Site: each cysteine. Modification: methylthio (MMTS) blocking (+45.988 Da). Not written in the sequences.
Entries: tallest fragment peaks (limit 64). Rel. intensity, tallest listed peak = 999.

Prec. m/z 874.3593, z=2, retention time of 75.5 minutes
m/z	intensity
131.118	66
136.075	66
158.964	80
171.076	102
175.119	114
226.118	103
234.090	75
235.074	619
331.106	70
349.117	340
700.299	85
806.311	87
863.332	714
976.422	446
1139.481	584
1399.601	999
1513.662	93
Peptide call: M[Oxidation]SNPYYLGEEDEER
How sure: 99%
Mods: oxidation on M1
Chemical formula: C73H106N18O30S
Theoretical neutral mass: 1746.7043 Da
Mass error: -0.1 ppm
Intensity explained: 93%
Cleavages seen: 7 of 13
From protein: AP-3 complex subunit delta (APL5, Q08951)
Organism: Saccharomyces cerevisiae
Observed mass: 1746.704 Da
Residues whose order the peaks leave open: M1-S2, P4-Y5, E9-E13
Ions assigned:
y1: 175.119
y6: 806.311
y7: 863.332
y8: 976.422
y9: 1139.481
y11: 1399.601
y11 2+: 700.299
y12: 1513.662
b2: 235.074
b3: 349.117
b2-CH4SO: 171.076
b3-H2O: 331.106
immonium Y: 136.075

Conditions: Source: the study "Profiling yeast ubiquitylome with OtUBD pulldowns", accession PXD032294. The sample comes from Saccharomyces cerevisiae. Recorded for this sample: material: whole cell lysate, affinity pulldown eluate; medium: YPD; time: mid-exponential phase. Digestion of the proteins employed trypsin. Acquisition was done on Q Exactive.